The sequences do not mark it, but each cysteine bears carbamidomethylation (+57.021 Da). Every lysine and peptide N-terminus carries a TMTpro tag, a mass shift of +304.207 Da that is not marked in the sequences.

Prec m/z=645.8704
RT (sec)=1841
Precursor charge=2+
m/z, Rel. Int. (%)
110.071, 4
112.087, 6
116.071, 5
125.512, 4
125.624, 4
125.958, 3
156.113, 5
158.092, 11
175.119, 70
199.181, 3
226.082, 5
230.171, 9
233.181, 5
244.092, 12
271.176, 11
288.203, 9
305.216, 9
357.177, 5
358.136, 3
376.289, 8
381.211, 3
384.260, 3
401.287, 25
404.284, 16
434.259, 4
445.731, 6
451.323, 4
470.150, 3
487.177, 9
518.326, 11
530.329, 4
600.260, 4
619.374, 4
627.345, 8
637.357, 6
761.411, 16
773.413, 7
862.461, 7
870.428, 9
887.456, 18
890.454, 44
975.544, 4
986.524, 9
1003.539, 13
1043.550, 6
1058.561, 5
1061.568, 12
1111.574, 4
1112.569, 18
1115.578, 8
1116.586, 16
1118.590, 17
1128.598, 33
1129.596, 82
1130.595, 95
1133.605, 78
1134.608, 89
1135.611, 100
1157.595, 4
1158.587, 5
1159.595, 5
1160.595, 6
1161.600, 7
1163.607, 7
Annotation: 175.119 -> y1+ +R, 288.203 -> y2+ +L, 401.287 -> y3+ +L, 530.329 -> y4+ +E, 773.413 -> y6+ +EN, 887.456 -> y7+ +N, 404.284 -> b1+ +V, 518.326 -> b2+ +N, 761.411 -> b4+ +EN, 890.454 -> b5+ +E, 1003.539 -> b6+ +L, 158.092 -> y1-NH3+, 271.176 -> y2-NH3+, 384.260 -> y3-NH3+, 627.345 -> y5-NH3+, 870.428 -> y7-NH3+, 376.289 -> a1+, 619.374 -> a3+, 862.461 -> a5+, 975.544 -> a6+, 637.357 -> prec-NH3++, 357.177 -> internal-NEL, 358.136 -> internal-NEN, 487.177 -> internal-NENE, 112.087 -> imm R-NH3, 305.216 -> whole tag
Peptide call: VNENELLR (confidence 99%)
Mods: only the fixed ones; Elemental formula: C49[13C]7H96N14[15N]2O18; Calculated mass: 1289.7264 Da; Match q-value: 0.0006; Protein match: Thyroid receptor-interacting protein 11 (TRIP11, Q15643)

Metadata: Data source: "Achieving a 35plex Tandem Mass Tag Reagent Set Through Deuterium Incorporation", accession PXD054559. The biological material was derived from Homo sapiens. The protease here was trypsin. Fragmented by HCD.